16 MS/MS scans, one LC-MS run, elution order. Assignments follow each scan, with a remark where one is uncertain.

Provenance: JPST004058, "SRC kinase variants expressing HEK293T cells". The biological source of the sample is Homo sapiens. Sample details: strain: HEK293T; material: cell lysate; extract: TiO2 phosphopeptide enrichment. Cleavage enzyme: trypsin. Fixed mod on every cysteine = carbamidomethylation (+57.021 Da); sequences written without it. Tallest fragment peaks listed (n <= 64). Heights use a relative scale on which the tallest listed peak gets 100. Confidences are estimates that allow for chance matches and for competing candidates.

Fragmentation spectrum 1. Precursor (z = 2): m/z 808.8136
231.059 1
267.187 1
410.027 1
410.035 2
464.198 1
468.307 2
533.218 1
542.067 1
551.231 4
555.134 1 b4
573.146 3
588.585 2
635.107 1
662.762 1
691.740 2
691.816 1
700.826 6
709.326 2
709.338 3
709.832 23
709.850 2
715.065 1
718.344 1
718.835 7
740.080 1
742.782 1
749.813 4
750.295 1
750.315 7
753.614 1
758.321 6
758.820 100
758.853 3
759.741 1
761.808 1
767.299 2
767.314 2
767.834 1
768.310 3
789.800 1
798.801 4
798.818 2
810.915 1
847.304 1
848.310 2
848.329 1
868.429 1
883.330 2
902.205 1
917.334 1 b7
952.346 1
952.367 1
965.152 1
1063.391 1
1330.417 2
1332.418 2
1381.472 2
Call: CSM(+15.99)CKYAS(+79.97)VEASK (less likely); CSM(+15.99)CKYASVEAS(+79.97)K (less likely); CSM(+15.99)CKY(+79.97)ASVEASK (less likely)
Positional isomers that this scan does not fully resolve.

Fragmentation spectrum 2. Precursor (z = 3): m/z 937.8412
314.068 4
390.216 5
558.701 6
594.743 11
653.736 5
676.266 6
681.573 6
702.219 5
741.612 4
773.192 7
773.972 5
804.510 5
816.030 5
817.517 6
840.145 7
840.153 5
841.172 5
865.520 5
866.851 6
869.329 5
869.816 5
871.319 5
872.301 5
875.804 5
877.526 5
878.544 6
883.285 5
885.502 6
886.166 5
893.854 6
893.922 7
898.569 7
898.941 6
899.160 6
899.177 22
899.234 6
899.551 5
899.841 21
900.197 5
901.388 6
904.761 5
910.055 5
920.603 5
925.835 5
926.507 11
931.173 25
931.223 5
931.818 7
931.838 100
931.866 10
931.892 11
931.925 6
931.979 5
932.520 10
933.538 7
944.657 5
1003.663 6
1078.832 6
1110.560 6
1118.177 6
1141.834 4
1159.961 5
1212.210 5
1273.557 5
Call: unassigned

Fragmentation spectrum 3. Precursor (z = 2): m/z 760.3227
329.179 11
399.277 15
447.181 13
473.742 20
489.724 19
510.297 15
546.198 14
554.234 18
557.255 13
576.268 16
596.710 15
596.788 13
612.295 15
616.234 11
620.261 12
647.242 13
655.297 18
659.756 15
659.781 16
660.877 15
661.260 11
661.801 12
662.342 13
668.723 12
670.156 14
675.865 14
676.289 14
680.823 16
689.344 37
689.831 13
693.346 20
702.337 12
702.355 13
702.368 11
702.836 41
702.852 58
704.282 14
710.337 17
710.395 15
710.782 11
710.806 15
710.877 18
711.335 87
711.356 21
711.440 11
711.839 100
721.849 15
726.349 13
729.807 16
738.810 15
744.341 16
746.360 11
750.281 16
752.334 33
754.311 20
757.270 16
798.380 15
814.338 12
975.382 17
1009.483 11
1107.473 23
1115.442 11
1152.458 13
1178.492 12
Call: unidentified

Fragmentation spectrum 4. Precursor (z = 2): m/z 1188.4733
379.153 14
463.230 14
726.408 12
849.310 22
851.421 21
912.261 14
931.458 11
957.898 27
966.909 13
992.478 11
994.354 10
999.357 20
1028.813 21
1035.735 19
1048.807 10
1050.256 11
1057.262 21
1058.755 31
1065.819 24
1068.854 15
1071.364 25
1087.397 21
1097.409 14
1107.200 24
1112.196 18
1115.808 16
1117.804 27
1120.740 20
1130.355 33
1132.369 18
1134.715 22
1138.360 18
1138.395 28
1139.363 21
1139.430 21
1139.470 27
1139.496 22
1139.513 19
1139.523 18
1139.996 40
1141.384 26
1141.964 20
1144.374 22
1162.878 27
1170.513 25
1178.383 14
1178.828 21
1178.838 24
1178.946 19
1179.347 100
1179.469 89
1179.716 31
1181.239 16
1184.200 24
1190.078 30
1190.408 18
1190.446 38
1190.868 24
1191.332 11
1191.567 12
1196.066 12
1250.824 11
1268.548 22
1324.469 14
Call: no confident match

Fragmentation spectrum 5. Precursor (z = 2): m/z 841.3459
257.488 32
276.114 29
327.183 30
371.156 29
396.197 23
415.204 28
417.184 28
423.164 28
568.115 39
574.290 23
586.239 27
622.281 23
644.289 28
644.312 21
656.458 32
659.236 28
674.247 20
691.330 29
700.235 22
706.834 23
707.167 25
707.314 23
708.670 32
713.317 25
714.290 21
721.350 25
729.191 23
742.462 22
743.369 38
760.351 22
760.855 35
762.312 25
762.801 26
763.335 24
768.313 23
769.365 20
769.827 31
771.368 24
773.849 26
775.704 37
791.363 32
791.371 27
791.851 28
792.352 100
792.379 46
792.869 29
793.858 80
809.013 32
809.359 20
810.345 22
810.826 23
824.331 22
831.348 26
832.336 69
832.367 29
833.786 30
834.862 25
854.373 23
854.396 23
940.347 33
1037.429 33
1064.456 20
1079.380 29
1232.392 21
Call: unknown

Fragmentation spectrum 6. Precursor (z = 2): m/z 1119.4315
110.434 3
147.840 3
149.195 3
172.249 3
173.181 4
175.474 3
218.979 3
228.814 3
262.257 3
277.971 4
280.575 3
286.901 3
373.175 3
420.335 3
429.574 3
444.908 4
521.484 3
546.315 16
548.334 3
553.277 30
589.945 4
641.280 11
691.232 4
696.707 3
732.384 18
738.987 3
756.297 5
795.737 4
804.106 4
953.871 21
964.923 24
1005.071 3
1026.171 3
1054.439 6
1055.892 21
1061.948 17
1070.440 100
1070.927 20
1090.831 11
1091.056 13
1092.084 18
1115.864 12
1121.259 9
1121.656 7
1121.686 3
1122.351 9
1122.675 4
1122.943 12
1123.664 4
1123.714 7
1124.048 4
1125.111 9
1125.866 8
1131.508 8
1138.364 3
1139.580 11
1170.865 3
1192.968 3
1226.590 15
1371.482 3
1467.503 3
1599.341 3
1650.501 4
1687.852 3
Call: unknown

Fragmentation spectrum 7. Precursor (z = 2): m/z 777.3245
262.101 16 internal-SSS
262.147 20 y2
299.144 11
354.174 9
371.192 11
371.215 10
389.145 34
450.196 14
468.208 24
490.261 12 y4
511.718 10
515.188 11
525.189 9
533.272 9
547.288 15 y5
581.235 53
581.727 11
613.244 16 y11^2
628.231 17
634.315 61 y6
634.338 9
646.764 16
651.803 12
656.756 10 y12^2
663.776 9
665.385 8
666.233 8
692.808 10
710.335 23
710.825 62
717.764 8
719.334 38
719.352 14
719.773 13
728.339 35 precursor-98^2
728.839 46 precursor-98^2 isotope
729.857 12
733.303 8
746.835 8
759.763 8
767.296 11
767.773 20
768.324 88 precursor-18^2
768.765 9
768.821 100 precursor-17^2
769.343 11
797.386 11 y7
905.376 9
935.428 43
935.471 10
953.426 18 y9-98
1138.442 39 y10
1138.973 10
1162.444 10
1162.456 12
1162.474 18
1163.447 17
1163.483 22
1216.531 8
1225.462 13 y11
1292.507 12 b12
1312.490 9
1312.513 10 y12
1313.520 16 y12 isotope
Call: QLSSSSS(+79.97)YSGDISR (about even); QLSSSS(+79.97)SYSGDISR (about even)
Positional isomers that this scan does not fully resolve.

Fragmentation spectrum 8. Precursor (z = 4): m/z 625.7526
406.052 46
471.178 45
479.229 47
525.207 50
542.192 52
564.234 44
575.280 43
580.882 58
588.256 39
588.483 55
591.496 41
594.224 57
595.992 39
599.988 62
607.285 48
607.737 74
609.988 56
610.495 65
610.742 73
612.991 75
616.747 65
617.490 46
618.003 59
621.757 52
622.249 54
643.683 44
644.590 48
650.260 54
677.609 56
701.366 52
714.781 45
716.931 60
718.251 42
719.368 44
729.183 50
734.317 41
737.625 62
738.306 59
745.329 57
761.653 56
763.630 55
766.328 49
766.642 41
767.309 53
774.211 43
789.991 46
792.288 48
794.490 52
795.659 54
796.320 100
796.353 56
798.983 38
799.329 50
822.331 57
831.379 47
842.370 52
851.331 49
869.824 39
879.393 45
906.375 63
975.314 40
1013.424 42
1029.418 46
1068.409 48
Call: no confident match

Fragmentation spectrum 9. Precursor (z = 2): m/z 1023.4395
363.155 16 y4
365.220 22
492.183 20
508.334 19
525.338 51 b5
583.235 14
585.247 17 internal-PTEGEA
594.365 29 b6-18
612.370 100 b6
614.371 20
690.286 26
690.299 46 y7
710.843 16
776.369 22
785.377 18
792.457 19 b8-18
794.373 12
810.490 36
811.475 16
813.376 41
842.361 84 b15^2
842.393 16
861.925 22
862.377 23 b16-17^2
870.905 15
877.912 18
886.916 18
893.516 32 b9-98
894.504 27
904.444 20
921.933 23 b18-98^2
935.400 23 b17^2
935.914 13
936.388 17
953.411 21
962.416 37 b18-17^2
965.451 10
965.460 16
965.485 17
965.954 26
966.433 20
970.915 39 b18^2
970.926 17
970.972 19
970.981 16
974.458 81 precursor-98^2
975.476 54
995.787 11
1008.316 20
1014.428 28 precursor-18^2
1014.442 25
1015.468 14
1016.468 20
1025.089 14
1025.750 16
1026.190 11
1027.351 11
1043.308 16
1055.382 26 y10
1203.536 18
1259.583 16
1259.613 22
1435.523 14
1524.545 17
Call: KPVTVSPTT(+79.97)PTS(+79.97)PTEGEAS (about even); KPVTVSPT(+79.97)TPTS(+79.97)PTEGEAS (less likely); KPVTVSPTT(+79.97)PT(+79.97)SPTEGEAS (less likely)
Positional isomers that this scan does not fully resolve.

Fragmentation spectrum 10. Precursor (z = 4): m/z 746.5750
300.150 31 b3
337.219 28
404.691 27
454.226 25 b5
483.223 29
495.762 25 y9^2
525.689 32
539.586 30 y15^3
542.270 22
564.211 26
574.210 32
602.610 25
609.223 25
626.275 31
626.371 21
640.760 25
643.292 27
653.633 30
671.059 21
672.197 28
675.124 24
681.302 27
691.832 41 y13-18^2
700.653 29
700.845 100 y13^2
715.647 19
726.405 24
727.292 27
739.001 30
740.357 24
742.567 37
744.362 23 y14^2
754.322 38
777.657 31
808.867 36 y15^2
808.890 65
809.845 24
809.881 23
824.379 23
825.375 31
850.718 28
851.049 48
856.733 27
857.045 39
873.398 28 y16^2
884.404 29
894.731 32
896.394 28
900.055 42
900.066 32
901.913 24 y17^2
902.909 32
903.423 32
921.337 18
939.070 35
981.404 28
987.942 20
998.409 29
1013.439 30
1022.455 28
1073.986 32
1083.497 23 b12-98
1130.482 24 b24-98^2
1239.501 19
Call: VAEPGAEATS(+79.97)STGEESGSEHPPAVPMHNK (less likely); VAEPGAEAT(+79.97)SSTGEESGSEHPPAVPMHNK (less likely); VAEPGAEATSS(+79.97)TGEESGSEHPPAVPMHNK (less likely)
Positional isomers that this scan does not fully resolve.

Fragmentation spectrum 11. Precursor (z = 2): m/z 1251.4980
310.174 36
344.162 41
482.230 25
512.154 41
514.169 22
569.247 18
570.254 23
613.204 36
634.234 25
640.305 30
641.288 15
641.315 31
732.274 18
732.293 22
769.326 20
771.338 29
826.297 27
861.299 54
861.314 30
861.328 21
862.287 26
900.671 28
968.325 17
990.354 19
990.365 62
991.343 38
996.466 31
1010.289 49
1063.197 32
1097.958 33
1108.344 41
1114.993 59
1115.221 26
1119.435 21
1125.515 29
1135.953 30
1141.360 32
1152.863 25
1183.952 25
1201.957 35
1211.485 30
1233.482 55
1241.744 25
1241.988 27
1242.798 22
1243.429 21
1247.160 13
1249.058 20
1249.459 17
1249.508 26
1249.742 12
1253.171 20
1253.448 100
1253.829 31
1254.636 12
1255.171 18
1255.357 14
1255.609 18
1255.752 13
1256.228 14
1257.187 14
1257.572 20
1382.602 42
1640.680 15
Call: no peptide assigned

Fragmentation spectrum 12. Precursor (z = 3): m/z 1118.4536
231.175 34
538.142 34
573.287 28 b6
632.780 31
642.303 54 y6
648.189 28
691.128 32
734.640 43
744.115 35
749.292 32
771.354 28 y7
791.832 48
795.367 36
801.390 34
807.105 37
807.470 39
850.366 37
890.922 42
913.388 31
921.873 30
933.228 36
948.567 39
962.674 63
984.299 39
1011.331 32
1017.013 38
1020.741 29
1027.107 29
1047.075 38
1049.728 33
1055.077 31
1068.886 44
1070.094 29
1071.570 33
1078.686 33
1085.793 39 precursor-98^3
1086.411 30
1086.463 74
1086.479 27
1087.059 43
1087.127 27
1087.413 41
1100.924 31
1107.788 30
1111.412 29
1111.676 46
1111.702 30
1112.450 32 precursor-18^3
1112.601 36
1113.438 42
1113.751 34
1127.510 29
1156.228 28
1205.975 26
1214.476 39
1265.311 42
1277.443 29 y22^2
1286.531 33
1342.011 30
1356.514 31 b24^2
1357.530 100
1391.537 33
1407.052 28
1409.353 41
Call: ITETGAVKPTGECSGEQS(+79.97)PDTNY(+79.97)EPPGEDK (less likely); ITETGAVKPTGECS(+79.97)GEQS(+79.97)PDTNYEPPGEDK (less likely); ITETGAVKPTGECS(+79.97)GEQSPDTNY(+79.97)EPPGEDK (less likely); ITETGAVKPT(+79.97)GECSGEQSPDTNY(+79.97)EPPGEDK (less likely)
Positional isomers that this scan does not fully resolve.

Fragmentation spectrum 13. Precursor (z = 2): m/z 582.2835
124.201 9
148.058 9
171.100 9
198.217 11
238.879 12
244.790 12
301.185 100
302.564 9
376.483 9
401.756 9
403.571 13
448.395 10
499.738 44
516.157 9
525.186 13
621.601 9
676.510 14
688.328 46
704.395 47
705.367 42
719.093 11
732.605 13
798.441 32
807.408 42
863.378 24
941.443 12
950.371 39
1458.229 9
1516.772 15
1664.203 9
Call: no peptide assigned

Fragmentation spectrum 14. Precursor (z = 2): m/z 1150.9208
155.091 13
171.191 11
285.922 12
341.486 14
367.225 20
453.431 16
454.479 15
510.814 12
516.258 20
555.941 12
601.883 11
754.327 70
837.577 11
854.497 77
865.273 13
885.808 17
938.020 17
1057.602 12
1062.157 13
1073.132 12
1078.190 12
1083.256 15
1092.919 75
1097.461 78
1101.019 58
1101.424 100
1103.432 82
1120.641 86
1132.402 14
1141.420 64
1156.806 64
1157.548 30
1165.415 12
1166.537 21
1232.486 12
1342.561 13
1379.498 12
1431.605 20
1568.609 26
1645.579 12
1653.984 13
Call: unidentified

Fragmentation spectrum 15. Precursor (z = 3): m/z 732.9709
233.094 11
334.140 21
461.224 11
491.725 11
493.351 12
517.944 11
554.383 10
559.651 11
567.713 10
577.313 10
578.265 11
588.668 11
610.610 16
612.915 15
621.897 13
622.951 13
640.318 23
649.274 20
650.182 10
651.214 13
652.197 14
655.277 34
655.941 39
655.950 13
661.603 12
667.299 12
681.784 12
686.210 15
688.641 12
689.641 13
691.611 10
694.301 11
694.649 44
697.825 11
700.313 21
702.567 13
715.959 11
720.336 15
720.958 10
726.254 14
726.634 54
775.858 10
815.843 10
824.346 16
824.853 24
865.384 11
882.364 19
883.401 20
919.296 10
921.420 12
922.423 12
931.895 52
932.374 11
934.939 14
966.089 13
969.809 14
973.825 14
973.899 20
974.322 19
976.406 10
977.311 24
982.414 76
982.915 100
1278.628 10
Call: unknown

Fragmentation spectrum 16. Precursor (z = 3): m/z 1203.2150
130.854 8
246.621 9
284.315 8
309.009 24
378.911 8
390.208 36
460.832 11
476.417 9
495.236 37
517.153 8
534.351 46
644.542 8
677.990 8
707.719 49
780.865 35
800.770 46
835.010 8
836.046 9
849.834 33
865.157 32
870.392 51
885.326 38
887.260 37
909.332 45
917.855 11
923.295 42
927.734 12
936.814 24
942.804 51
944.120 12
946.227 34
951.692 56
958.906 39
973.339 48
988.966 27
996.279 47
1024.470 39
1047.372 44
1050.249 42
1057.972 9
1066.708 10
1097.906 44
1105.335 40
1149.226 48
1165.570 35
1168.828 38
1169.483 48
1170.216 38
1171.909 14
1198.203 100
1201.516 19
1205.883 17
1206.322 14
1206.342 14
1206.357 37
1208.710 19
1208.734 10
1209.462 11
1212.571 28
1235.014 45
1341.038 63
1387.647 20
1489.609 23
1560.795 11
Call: no reliable match